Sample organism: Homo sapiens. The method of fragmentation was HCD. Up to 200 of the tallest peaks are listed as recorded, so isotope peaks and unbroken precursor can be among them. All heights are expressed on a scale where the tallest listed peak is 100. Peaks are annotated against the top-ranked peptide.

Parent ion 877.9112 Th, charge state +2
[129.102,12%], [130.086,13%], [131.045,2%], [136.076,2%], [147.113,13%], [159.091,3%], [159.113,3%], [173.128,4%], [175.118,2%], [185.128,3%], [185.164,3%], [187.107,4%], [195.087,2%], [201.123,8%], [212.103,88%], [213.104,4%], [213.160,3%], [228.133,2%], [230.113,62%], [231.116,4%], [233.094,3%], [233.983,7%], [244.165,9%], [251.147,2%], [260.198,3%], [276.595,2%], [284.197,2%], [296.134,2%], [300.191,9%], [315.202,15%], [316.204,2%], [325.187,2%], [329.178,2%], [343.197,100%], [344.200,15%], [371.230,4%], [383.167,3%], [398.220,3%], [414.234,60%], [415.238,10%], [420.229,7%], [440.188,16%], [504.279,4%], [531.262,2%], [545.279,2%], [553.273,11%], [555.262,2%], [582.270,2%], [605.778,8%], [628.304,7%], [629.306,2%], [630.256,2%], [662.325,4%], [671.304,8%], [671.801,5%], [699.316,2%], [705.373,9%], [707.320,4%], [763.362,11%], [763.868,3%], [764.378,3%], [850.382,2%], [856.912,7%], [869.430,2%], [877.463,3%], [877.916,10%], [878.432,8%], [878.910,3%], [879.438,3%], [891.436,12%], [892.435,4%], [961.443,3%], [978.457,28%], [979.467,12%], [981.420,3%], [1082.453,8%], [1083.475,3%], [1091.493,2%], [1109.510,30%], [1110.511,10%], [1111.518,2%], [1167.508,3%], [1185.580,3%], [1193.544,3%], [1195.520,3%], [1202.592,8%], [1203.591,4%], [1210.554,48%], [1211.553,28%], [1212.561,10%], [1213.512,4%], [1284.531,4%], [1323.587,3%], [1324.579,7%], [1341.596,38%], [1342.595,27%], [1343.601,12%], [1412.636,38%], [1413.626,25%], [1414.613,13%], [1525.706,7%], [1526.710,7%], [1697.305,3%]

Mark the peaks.
y1	147.11
y2	260.20
y3	420.23
y5	705.37
y7	891.44
y8	978.46
y9	1109.51
y9^2	555.26
y10	1210.55
y10^2	605.78
y11	1341.60
y11^2	671.30
y12	1412.64
y13	1525.71
y13^2	763.36
b1	131.05
b2	230.11
b3	343.20
b4	414.23
b5	545.28
y1-H2O	129.10
y1-NH3	130.09
y4-H2O	531.26
y8-NH3	961.44
y9-H2O	1091.49
y10-NH3	1193.54
y11-H2O	1323.59
y11-NH3	1324.58
b2-H2O	212.10
b3-H2O	325.19
b6-H2O	628.30
a3	315.20
p^2	877.92
int(LA)	185.13
int(VL-CO)	185.16
int(VL)	213.16
int(MT)	233.09
int(VLA)	284.20
int(VLAM)	415.24
b2-H2O isotope	213.10
b2 isotope	231.12
a3 isotope	316.20
b3 isotope	344.20
b6-H2O isotope	629.31
y11^2 isotope	671.80
y13^2 isotope	763.87
y7 isotope	892.44
y8 isotope	979.47
y9 isotope	1110.51
y9 2nd isotope	1111.52
y10 isotope	1211.55
y10 2nd isotope	1212.56
y11 isotope	1342.60
y11 2nd isotope	1343.60
y13 isotope	1526.71

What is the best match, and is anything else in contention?
[Carbamyl]-SVLAMTMSGEREC[Carbamidomethyl]LK [90%]

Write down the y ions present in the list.
y1, y2, y3, y5, y7, y8, y9, y10, y11, y12 and y13.

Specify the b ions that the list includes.
b1, b2, b3, b4 and b5.

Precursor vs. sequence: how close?
Calculated m/z: 877.9153; error: -4.7 ppm.

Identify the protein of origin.
26S proteasome non-ATPase regulatory subunit 2 (PSMD2, Q13200), residues 127 to 141.